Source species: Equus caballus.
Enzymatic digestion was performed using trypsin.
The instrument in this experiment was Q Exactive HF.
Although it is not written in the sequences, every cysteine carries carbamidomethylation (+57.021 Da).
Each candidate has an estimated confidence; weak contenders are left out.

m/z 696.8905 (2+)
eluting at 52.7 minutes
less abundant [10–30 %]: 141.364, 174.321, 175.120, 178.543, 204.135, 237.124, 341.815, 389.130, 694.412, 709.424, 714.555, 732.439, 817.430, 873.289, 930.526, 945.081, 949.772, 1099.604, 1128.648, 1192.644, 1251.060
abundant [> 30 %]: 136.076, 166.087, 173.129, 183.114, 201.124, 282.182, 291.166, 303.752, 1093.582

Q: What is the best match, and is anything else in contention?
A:
1) VTVYLRPGQAAAF - near certain, 99%

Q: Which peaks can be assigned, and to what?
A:
m/z 166.087: y1
m/z 173.129: a2
m/z 201.124: b2
m/z 183.114: b2-H2O
m/z 1093.582: y10
m/z 282.182: b3-H2O
m/z 136.076: Y immonium
m/z 237.124: y2
m/z 1192.644: y11
m/z 817.430: y8
m/z 930.526: y9
m/z 732.439: b6

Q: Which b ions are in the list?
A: b2 and b6.

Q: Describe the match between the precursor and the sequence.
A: The m/z should be 696.8853 in theory, so the error is +7.4 ppm.

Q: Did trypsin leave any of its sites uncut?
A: Zero missed sites.

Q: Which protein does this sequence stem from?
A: Integrin beta (ITGB2, A0A5F5PN54), residues 204 to 216.